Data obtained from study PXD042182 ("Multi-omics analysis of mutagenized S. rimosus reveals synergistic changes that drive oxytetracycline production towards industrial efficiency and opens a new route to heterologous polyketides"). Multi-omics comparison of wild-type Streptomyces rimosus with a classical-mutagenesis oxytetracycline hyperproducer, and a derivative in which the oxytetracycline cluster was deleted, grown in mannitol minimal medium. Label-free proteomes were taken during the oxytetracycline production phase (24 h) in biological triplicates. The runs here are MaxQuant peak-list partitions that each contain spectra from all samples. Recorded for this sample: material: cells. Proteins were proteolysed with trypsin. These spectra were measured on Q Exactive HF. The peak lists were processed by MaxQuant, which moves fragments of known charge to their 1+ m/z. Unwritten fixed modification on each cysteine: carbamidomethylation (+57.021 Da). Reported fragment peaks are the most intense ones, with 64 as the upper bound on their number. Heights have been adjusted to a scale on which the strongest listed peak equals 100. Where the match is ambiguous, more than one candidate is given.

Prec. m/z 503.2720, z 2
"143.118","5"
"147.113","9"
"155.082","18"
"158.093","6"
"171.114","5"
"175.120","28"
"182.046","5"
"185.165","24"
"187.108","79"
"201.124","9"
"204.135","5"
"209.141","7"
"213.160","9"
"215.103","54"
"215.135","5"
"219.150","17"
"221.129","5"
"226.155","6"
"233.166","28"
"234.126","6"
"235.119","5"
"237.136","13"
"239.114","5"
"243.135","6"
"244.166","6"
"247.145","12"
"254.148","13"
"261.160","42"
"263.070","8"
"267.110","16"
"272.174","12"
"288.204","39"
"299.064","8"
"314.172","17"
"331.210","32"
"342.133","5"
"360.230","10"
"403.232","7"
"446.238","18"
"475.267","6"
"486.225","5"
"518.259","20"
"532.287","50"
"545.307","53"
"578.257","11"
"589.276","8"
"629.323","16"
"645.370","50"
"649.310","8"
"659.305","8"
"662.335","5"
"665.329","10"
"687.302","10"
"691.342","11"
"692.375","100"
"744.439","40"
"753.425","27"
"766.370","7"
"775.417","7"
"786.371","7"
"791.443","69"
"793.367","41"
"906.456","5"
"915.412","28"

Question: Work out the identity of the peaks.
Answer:
y1-NH3: 158.093
y1: 175.120
a2: 187.108
b2: 215.103
b3: 314.172
y3: 331.210
y4: 446.238
y5: 545.307
y6: 692.375
y7: 791.443

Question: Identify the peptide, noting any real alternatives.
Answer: DVVFVDGVR
Chance of being right: 99%
Could also be: none

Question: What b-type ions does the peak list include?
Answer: b2 and b3.

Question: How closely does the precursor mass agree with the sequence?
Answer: We calculate m/z 503.2718, so the error is +0.3 ppm.